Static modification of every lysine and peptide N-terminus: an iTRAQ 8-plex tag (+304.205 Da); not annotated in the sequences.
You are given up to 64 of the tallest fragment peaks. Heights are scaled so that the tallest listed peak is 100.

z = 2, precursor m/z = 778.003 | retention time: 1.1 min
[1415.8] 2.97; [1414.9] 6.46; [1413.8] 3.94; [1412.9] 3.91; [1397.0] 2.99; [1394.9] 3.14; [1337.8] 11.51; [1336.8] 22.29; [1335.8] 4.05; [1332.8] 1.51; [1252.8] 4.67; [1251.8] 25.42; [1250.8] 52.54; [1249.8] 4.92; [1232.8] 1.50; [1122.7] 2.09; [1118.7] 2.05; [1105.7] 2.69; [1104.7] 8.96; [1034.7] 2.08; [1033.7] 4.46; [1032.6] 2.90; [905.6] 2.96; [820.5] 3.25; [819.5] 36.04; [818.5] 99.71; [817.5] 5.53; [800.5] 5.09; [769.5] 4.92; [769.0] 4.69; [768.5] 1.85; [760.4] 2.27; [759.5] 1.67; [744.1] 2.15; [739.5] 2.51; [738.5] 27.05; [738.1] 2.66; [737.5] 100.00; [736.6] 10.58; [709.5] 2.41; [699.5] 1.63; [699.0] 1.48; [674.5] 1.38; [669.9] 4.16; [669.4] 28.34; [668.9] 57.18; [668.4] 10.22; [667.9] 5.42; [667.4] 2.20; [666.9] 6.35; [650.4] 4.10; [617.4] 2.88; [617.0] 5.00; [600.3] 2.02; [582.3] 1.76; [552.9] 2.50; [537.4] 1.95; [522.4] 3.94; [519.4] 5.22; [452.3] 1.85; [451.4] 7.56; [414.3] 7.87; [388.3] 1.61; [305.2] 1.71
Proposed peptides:
1. KPAGAAK | 0.75
Assigned peaks:
451.4,y1
522.4,y2
650.4,y4
818.5,y6
737.5,b1
905.6,b3
1033.7,b5
1104.7,b6
800.5,y6-H2O
817.5,b2-NH3
709.5,a1
452.3,y1 M+1
819.5,y6 M+1
1034.7,b5 M+1
1105.7,b6 M+1

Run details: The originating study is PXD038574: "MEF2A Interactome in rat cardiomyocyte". Organism: Rattus norvegicus. Affinity purification of Flag-tagged MEF2A from primary neonatal rat cardiomyocytes was used to define the MEF2A interactome. Conditions of this sample: strain: Sprague Dawley; material: primary neonatal cardiomyocytes; treatment: anti-Flag immunoprecipitation; medium: DMEM/F12 with 10% fetal bovine serum; mixed conditions: 3 Flag-MEF2A transfected and 3 non-transfected control IPs. Cleaved with trypsin. Setup: Orbitrap Fusion, CID. MS2 resolution: low (0.5 m/z tolerance).